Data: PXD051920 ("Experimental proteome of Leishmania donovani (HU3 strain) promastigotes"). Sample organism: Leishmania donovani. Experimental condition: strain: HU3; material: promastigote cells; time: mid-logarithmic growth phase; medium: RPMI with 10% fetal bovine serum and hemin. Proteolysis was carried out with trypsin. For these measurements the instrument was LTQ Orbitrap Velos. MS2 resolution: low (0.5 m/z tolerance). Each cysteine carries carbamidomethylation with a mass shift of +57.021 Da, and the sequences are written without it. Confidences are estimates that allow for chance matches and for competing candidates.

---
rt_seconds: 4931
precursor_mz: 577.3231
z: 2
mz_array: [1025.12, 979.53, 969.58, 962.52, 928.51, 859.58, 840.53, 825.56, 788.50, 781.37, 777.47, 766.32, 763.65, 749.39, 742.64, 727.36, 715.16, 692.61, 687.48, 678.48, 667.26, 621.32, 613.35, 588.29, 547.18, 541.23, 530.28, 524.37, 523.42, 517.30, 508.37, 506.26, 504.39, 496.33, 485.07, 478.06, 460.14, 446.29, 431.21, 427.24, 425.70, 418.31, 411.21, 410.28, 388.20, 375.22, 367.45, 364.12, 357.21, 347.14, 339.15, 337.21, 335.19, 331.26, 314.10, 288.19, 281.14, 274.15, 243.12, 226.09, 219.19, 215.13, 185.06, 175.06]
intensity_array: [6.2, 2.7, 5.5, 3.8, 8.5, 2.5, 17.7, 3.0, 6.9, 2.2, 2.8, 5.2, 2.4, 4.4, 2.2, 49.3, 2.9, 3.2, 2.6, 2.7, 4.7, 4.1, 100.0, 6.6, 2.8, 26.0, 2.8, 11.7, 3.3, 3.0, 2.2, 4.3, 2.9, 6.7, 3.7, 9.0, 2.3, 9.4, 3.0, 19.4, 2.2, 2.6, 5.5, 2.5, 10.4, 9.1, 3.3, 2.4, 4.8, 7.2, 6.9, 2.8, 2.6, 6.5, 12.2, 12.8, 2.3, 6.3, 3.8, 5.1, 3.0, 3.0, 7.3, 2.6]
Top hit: ALELNPQNVR
Match confidence: 99%
Molecular formula: C49H84N16O16; Monoisotopic mass: 1152.6251 Da; Precursor error: +5.7 ppm; Bond coverage: 7 of 9; Stretches of unproven order: A1-L2, P6-Q7
Interpreted peaks:
175.06  y1
185.06  b2
274.15  y2
314.10  b3
364.12  y6^2
388.20  y3
427.24  b4
524.37  b5-17
541.23  b5
613.35  y5
621.32  b6-17
727.36  y6
749.39  b7-17
766.32  b7
840.53  y7
962.52  b9-17
969.58  y8
979.53  b9